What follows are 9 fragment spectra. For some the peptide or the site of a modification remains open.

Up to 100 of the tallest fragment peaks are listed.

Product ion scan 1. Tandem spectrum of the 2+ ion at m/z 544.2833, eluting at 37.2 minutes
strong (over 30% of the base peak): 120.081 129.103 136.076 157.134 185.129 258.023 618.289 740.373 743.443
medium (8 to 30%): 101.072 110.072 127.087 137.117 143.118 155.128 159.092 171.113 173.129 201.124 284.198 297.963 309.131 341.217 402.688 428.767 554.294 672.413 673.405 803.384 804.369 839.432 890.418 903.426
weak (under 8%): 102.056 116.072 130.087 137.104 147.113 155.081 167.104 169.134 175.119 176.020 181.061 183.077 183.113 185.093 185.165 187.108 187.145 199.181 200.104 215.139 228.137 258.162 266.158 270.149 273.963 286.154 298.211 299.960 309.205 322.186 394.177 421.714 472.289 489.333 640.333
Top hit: AIVWGM(ox)QTR(+10)
Posterior probability: 95%
Runners-up: n/a
Intensity explained: 35%
Bond coverage: 3 of 8
Matched peaks: 618.29 [y5]; 804.37 [y6]; 402.69 [y6++]; 185.13 [b2]; 284.20 [b3]; 554.29 [y5-CH4SO]; 740.37 [y6-CH4SO]; 394.18 [y6-NH3++]; 157.13 [a2]; 101.07 [imm(Q)]; 159.09 [imm(W)]

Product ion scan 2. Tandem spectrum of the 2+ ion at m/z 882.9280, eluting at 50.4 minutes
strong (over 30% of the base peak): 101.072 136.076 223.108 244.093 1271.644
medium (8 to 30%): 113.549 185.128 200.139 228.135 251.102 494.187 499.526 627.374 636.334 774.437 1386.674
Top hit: SYQDPSNAQFLESIR(+10)
Posterior probability: 90%
Runners-up: n/a
Intensity explained: 89%
Bond coverage: 6 of 14
Matched peaks: 185.13 [y1]; 627.37 [y5]; 774.44 [y6]; 1271.64 [y11]; 636.33 [y11++]; 1386.67 [y12]; 251.10 [b2]; 494.19 [b4]; 223.11 [a2]; 244.09 [internal QD]; 101.07 [imm(Q)]; 136.08 [imm(Y)]

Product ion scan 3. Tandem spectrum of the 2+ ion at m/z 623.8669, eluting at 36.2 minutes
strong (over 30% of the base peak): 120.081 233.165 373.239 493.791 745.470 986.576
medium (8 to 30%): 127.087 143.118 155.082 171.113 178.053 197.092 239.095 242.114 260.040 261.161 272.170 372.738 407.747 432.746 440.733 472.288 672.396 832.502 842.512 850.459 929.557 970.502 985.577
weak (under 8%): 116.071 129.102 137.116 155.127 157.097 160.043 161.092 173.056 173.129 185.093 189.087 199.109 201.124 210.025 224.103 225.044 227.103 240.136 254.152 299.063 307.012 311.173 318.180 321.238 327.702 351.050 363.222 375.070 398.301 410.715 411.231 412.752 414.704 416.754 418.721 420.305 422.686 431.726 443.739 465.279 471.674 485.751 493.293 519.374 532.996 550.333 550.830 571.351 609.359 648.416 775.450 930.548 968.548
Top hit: FIGPSPEVVR(+10)K(+8)
Posterior probability: 99%
Runners-up: n/a
Intensity explained: 65%
Bond coverage: 10 of 10
Matched peaks: 155.13 [y1]; 321.24 [y2]; 420.31 [y3]; 519.37 [y4]; 648.42 [y5]; 745.47 [y6]; 373.24 [y6++]; 832.50 [y7]; 416.75 [y7++]; 929.56 [y8]; 465.28 [y8++]; 986.58 [y9]; 493.79 [y9++]; 550.33 [y10++]; 261.16 [b2]; 318.18 [b3]; 137.12 [y1-H2O]; 407.75 [y7-H2O++]; 233.17 [a2]; 127.09 [internal GP-CO]; 143.12 [internal IG-CO]; 155.08 [internal GP]; 157.10 [internal PS-CO]; 171.11 [internal IG]; 185.09 [internal PS]; 199.11 [internal PE-CO]; 224.10 [internal GPS-H2O]; 227.10 [internal PE]; 242.11 [internal GPS]; 120.08 [imm(F)]; 550.83 [y10++ isotope]

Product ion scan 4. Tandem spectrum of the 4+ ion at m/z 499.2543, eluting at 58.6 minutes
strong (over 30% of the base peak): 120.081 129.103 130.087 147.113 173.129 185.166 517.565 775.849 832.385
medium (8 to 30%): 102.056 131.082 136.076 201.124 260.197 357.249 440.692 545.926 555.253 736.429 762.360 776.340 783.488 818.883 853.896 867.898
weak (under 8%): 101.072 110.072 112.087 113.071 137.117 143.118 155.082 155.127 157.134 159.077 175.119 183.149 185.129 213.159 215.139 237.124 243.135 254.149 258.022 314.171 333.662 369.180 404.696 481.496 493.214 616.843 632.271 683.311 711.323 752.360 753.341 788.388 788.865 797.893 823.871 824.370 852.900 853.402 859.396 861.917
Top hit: ASLEAAIADAEQRGELAIK with a calcium ion in place of two protons (+37.947 Da) (unlocalised)
Posterior probability: 40%
Runners-up: n/a
Matched peaks: 147.11 [y1]; 260.20 [y2]; 861.92 [y16++]; 481.50 [y18++++]; 159.08 [b2]; 711.32 [b14++]; 775.85 [b15++]; 832.39 [b16++]; 867.90 [b17++]; 129.10 [y1-H2O]; 130.09 [y1-NH3]; 853.40 [y16-NH3++]; 254.15 [b3-H2O]; 823.87 [b16-NH3++]; 859.40 [b17-NH3++]; 131.08 [a2]; 314.17 [internal ELA]; 101.07 [imm(Q)]; 102.06 [imm(E)]; 112.09 [imm(R-NH3)]; 824.37 [b16-NH3++ isotope]

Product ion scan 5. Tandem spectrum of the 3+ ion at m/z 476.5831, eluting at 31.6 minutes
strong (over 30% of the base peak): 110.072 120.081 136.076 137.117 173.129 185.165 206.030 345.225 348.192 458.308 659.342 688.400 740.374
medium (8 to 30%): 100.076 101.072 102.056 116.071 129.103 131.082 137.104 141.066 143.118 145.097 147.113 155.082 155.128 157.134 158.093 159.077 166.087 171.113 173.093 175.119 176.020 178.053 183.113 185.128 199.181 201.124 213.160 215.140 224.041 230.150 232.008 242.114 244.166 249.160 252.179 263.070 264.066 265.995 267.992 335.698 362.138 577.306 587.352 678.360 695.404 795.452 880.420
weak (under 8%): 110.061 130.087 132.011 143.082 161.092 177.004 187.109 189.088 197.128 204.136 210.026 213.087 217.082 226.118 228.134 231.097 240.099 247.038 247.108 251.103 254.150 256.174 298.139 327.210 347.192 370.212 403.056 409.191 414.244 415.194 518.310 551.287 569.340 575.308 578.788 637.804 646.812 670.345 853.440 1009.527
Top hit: ATVM(ox)DVK(+8)PVDYR(+10)
Posterior probability: 99%
Runners-up: n/a
Intensity explained: 21%
Bond coverage: 6 of 11
Matched peaks: 185.13 [y1]; 348.19 [y2]; 659.34 [y5]; 795.45 [y6]; 578.79 [y9++]; 173.09 [b2]; 166.09 [y2-NH3++]; 670.35 [y11-NH3++]; 155.08 [b2-H2O]; 254.15 [b3-H2O]; 145.10 [a2]; 244.17 [a3]; 362.14 [internal VM(ox)D]; 136.08 [imm(Y)]

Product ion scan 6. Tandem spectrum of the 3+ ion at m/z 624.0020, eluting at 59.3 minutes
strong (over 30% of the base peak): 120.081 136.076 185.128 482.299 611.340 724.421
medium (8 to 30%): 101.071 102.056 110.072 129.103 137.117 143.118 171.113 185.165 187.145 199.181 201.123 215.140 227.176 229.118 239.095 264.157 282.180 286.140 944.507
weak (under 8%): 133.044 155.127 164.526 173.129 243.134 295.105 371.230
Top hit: LDGLVETPTGYIESLPR(+10)
Posterior probability: 99%
Runners-up: n/a
Intensity explained: 61%
Bond coverage: 8 of 16
Matched peaks: 185.13 [y1]; 282.18 [y2]; 482.30 [y4]; 611.34 [y5]; 724.42 [y6]; 944.51 [y8]; 229.12 [b2]; 286.14 [b3]; 201.12 [a2]; 143.12 [internal GL-CO]; 171.11 [internal GL]; 215.14 [internal IE-CO]; 243.13 [internal IE]; 102.06 [imm(E)]; 136.08 [imm(Y)]

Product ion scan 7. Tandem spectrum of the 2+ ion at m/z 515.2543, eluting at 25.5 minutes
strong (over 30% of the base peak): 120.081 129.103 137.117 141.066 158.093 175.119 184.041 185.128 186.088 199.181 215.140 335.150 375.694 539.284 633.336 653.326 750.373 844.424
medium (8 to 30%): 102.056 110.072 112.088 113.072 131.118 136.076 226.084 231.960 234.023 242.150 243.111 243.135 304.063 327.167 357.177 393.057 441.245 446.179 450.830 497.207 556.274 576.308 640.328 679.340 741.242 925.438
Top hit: NAGFTPQER(+10)
Posterior probability: 99%
Runners-up: n/a
Intensity explained: 35%
Bond coverage: 5 of 8
Matched peaks: 185.13 [y1]; 539.28 [y4]; 640.33 [y5]; 844.42 [y7]; 186.09 [b2]; 243.11 [b3]; 226.08 [b3-NH3]; 158.09 [a2]; 327.17 [internal TPQ]; 102.06 [imm(E)]; 120.08 [imm(F)]

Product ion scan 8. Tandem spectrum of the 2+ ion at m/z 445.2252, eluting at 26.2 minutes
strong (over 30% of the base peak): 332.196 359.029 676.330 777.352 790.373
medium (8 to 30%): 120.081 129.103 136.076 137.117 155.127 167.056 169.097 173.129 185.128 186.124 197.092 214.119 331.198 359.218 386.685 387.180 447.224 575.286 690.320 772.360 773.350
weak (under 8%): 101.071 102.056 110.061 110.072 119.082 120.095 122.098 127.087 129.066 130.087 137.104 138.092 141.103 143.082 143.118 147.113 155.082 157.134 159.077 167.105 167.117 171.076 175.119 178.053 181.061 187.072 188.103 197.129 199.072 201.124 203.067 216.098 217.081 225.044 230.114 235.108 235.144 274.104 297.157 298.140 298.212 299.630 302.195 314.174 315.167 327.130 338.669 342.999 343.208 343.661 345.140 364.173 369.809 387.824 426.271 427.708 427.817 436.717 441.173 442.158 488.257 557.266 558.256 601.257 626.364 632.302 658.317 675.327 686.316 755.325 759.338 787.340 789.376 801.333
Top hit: VNTQDFR(+10)
Posterior probability: 99%
Runners-up: n/a
Intensity explained: 53%
Bond coverage: 6 of 6
Matched peaks: 185.13 [y1]; 332.20 [y2]; 447.22 [y3]; 575.29 [y4]; 676.33 [y5]; 338.67 [y5++]; 790.37 [y6]; 214.12 [b2]; 315.17 [b3]; 558.26 [b5]; 167.12 [y1-H2O]; 658.32 [y5-H2O]; 772.36 [y6-H2O]; 773.35 [y6-NH3]; 386.69 [y6-H2O++]; 387.18 [y6-NH3++]; 197.09 [b2-NH3]; 297.16 [b3-H2O]; 298.14 [b3-NH3]; 186.12 [a2]; 188.10 [internal NT-CO]; 216.10 [internal NT]; 230.11 [internal TQ]; 327.13 [internal TQD-H2O]; 345.14 [internal TQD]; 101.07 [imm(Q)]; 120.08 [imm(F)]

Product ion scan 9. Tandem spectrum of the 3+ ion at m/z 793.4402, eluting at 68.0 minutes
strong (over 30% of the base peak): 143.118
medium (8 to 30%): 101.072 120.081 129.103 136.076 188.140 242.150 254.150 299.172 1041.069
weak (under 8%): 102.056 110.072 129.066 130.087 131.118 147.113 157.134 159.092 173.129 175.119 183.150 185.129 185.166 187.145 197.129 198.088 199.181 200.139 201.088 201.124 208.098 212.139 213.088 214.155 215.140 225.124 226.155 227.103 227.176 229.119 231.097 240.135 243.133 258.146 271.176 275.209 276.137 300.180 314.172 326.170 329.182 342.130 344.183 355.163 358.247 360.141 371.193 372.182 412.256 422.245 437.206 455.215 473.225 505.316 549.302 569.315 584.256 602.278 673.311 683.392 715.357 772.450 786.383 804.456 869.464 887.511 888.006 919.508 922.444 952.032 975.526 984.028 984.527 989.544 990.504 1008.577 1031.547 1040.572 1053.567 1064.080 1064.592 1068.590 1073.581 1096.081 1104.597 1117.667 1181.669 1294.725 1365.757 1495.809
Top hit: (cam)-LQLETEIEALKEELLFM(ox)KK
Posterior probability: 85%
Runners-up: n/a
Intensity explained: 68%
Bond coverage: 13 of 18
Matched peaks: 147.11 [y1]; 275.21 [y2]; 422.25 [y3]; 569.32 [y4]; 1053.57 [y8]; 1181.67 [y9]; 1294.73 [y10]; 683.39 [y11++]; 804.46 [y13++]; 919.51 [y15++]; 984.03 [y16++]; 1040.57 [y17++]; 1104.60 [y18++]; 299.17 [b2]; 412.26 [b3]; 129.10 [y1-H2O]; 130.09 [y1-NH3]; 358.25 [y3-CH4SO]; 505.32 [y4-CH4SO]; 1117.67 [y9-CH4SO]; 887.51 [y15-CH4SO++]; 952.03 [y16-CH4SO++]; 975.53 [y16-NH3++]; 1031.55 [y17-H2O++]; 1096.08 [y18-NH3++]; 143.12 [a1]; 271.18 [a2]; 157.13 [internal AL-CO]; 185.13 [internal AL]; 199.18 [internal LL-CO]; 201.09 [internal EA]; 213.09 [internal ET-H2O]; 214.16 [internal QL-CO]; 215.14 [internal LE-CO]; 225.12 [internal LE-H2O]; 227.18 [internal LL]; 231.10 [internal ET]; 240.14 [internal KE-H2O]; 242.15 [internal QL]; 243.13 [internal LE]; 258.15 [internal KE]; 276.14 [internal M(ox)K]; 314.17 [internal IEA]; 326.17 [internal LET-H2O]; 342.13 [internal ETE-H2O]; 344.18 [internal LET]; 360.14 [internal ETE]; 371.19 [internal QLE]; 473.23 [internal LETE]; 101.07 [imm(Q)]; 102.06 [imm(E)]; 120.08 [imm(F)]; 888.01 [y15-CH4SO++ isotope]; 984.53 [y16++ isotope]; 1041.07 [y17++ isotope]

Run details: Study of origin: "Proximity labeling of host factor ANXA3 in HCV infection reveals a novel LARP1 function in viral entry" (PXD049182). SILAC-labeled Huh7.5 cells, biotin labeling, streptavidin pull-down of mixed light/heavy lysates, SDS-PAGE and in-gel trypsin digestion; nanoAcquity C18 60 min gradient, Q Exactive DDA top15 HCD. The protease here was trypsin. Precursors were fragmented using HCD; instrument: Q Exactive.